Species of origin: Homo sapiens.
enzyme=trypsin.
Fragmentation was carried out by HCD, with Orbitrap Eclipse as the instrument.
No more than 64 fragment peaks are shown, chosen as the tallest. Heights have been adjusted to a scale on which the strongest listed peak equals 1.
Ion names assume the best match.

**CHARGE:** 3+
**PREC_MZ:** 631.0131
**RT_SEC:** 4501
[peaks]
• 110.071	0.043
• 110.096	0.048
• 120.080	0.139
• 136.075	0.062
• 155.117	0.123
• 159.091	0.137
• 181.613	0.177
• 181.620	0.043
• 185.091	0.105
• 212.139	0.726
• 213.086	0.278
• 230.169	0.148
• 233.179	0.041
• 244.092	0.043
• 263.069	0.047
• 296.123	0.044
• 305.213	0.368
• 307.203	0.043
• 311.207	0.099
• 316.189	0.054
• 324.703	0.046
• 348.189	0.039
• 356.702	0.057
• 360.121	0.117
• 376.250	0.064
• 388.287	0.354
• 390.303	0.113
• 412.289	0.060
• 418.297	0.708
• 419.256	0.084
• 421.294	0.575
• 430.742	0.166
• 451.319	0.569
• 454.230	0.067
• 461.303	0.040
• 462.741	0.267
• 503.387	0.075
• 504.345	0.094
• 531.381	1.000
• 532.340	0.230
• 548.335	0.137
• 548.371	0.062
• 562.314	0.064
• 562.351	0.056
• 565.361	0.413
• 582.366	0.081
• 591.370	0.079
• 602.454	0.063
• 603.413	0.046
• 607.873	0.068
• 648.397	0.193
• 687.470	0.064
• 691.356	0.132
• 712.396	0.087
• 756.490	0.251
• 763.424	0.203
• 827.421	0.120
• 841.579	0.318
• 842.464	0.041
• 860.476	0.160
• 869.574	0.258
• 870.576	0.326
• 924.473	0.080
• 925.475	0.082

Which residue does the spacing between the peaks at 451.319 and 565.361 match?
Peak-to-peak difference 114.042; matches asparagine (N), residue mass 114.043.

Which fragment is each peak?
451.319: y1, 565.361: y2, 712.396: y3, 356.702: y3++, 827.421: y4, 924.473: y5, 462.741: y5++, 418.297: b1, 531.381: b2, 687.470: b4, 548.335: y2-NH3, 648.397: y3-CH4SO, 324.703: y3-CH4SO++, 348.189: y3-NH3++, 763.424: y4-CH4SO, 860.476: y5-CH4SO, 430.742: y5-CH4SO++, 454.230: y5-NH3++, 756.490: b5-H3PO4, 869.574: b6-H3PO4, 390.303: a1, 503.387: a2, 602.454: a3, 185.091: internal PD-CO, 213.086: internal PD, 263.069: internal DM(ox), 360.121: internal PDM(ox), 305.213: intact tag, 925.475: y5 M+1

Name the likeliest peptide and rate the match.
- (tmtpro)-LLVGS(ph)LPDM(ox)NK(tmtpro): near certain, 99%

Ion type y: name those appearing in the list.
y1, y2, y3, y4 and y5.

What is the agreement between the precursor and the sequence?
From the calculated m/z, 631.0134, an error of -0.4 ppm follows.